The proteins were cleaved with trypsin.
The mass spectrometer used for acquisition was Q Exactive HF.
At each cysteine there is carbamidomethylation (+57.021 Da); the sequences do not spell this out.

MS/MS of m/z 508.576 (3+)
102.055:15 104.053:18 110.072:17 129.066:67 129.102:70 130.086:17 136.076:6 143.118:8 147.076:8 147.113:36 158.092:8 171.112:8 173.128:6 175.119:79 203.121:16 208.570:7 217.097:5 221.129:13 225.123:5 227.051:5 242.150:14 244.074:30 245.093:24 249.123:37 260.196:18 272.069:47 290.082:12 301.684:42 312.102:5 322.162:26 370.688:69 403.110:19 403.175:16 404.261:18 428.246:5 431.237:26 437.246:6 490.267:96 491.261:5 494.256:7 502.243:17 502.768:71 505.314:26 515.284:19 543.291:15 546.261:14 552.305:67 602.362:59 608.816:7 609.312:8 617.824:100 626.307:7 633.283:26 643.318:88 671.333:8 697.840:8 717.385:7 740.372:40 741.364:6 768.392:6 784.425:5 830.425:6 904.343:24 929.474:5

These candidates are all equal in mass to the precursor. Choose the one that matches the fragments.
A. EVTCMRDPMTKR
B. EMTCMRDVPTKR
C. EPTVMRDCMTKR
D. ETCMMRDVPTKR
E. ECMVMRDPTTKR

Candidate E.

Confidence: 99%
Peak assignments: 102.055 [a1], 104.053 [M immonium], 158.092 [y1-17], 175.119 [y1], 272.069 [b2-18], 290.082 [b2], 301.684 [y5(2+)], 403.110 [b3-18], 403.175 [internal MRD], 404.261 [y3], 428.246 [y7-18(2+)], 437.246 [y7(2+)], 494.256 [y8-17(2+)], 502.243 [internal VMRD], 502.768 [y8(2+)], 505.314 [y4], 543.291 [y9-18(2+)], 552.305 [y9(2+)], 602.362 [y5], 608.816 [y10-18(2+)], 609.312 [y10-17(2+)], 617.824 [y10(2+)], 697.840 [y11(2+)], 717.385 [y6], 904.343 [b7-18]